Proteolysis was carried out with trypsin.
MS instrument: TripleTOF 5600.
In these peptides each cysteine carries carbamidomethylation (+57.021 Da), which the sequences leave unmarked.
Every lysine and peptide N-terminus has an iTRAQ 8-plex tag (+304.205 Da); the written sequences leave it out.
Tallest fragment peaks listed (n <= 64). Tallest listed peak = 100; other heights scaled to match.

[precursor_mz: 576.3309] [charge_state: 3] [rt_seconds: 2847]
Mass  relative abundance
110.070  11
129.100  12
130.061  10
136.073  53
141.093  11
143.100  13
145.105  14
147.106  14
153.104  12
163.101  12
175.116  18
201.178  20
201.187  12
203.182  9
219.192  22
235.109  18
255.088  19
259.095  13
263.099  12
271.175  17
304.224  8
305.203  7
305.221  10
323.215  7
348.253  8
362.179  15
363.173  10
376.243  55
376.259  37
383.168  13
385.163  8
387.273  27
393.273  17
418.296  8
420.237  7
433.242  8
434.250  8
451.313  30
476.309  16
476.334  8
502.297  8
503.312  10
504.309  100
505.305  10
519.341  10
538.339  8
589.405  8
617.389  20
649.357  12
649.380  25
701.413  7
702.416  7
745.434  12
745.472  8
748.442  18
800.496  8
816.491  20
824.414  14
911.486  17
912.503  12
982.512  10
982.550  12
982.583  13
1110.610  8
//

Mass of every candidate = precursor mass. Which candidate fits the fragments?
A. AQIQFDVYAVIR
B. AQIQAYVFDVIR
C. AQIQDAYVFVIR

B fits best. The matched b and y ions number 7 for A, 12 for B and 8 for C.

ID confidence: 99%
Annotation: [(504.309, "b2"), (376.243, "b1"), (387.273, "y3"), (816.491, "b5"), (617.389, "b3"), (175.116, "y1"), (748.442, "y6"), (271.175, "y2-NH3"), (911.486, "y7"), (476.309, "a2"), (649.357, "y5"), (982.550, "y8"), (1110.610, "y9"), (589.405, "a3"), (348.253, "a1"), (502.297, "y4")]